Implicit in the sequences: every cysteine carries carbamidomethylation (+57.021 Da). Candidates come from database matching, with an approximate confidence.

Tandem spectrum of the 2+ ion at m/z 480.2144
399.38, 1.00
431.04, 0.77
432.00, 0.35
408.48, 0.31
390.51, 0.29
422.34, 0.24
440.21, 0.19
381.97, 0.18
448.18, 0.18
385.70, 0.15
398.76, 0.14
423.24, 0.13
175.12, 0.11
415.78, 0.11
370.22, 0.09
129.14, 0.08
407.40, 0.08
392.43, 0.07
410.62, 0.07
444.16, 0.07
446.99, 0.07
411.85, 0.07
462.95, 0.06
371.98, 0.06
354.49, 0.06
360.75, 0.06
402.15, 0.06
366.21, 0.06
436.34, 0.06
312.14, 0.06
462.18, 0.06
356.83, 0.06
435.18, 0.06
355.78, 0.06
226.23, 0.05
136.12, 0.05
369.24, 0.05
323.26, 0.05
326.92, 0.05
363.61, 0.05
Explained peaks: 129.14 = a1 | 175.12 = y1 | 399.38 = y3 | 431.04 = precursor-H3PO4(2+) | 448.18 = b4
Sequence: RGM[Oxidation]SLGS[Phospho]R
Match confidence: likely, 80%
Runners-up: RGM[Oxidation]S[Phospho]LGSR (long shot, 15%)
Positional isomers that this scan does not fully resolve.
Protein: Protein YSC84 (YSC84, P32793)
Residues: 271-278
Taxon: Saccharomyces cerevisiae
Observed mass: 958.414 Da

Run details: The material is from Saccharomyces cerevisiae. For digestion, trypsin was used. Data were collected on Orbitrap Fusion Lumos. MS2 resolution: low (0.5 m/z tolerance).